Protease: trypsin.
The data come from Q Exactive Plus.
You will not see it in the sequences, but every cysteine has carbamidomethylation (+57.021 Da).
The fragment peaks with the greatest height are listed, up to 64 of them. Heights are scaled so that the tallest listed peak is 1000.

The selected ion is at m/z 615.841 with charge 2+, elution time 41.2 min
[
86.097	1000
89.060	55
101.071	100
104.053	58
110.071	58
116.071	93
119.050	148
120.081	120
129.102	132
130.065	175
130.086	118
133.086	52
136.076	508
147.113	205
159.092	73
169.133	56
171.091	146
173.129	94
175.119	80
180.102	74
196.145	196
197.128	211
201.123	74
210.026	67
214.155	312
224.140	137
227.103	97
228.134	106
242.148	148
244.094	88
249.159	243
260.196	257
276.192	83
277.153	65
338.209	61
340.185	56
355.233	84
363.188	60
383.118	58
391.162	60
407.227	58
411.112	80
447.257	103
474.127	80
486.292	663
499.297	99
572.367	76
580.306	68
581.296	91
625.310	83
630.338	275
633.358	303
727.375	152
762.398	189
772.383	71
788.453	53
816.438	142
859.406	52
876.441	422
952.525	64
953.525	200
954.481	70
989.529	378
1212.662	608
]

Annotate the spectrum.
147.113 y1
260.196 y2
486.292 y4
633.358 y5
762.398 y6
876.441 y7
989.529 y8
242.148 b2
355.233 b3
129.102 y1-18
130.086 y1-17
224.140 b2-18
338.209 b3-17
580.306 b5-18
581.296 b5-17
727.375 b6-18
101.071 a1
214.155 a2
227.103 int(PE)
228.134 int(LN)
244.094 int(NE)
340.185 int(PEL)
391.162 int(NEF)
86.097 imm. L/I
120.081 imm. F

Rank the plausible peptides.
QLLNEFPELK - 0.99

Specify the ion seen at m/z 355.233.
At m/z 355.233 the ion is b3, which denotes the first 3 residues (QLL), charge 1+.

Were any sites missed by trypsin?
It has none.